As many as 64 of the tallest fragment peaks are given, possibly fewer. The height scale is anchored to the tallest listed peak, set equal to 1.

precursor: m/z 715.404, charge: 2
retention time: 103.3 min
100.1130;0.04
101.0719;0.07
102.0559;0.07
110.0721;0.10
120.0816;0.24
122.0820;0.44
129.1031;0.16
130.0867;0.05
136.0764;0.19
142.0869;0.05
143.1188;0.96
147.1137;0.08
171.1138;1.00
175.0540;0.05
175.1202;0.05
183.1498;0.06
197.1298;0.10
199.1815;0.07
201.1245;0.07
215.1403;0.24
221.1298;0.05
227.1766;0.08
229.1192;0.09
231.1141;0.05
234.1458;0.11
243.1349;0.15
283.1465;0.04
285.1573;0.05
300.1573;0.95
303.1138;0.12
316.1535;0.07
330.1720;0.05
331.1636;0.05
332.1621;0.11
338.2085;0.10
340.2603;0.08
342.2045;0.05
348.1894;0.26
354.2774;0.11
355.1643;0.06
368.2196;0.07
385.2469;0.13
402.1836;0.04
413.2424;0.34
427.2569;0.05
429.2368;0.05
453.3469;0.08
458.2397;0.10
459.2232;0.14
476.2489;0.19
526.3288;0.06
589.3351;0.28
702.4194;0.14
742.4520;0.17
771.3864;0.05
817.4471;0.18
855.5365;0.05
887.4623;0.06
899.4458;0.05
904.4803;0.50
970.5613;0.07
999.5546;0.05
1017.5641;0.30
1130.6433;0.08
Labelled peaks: 147.1137 [y1 +K], 234.1458 [y2 +S], 348.1894 [y3 +N], 476.2489 [y4 +Q], 589.3351 [y5 +L], 702.4194 [y6 +I], 817.4471 [y7 +D], 904.4803 [y8 +S], 1017.5641 [y9 +L], 1130.6433 [y10 +I], 171.1138 [b2 +AV], 300.1573 [b3 +E], 413.2424 [b4 +I], 526.3288 [b5 +L], 129.1031 [y1-H2O], 130.0867 [y1-NH3], 331.1636 [y3-NH3], 458.2397 [y4-H2O], 459.2232 [y4-NH3], 999.5546 [y9-H2O], 143.1188 [a2], 385.2469 [a4], 199.1815 [internal IL-CO], 201.1245 [internal LS], 215.1403 [internal EI-CO], 227.1766 [internal IL], 229.1192 [internal VE], 243.1349 [internal EI], 316.1535 [internal LSD], 342.2045 [internal VEI], 429.2368 [internal ILSD], 101.0719 [immonium Q], 102.0559 [immonium E]
Call: AVEILSDILQNSK
P(correct): 99%
Theoretical neutral mass: 1428.7824 Da
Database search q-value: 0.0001
Taxon: Ixodes scapularis
Neutral mass: 1428.793 Da
Order taken from the database: A1-V2

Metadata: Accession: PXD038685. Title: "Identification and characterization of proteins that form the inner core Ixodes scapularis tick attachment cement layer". Species listed for the study: Ixodes scapularis and Oryctolagus cuniculus. Experimental condition: extract: urea protein extract, trypsin digest. Proteins were subjected to digestion with trypsin. Which instrument? Q Exactive HF.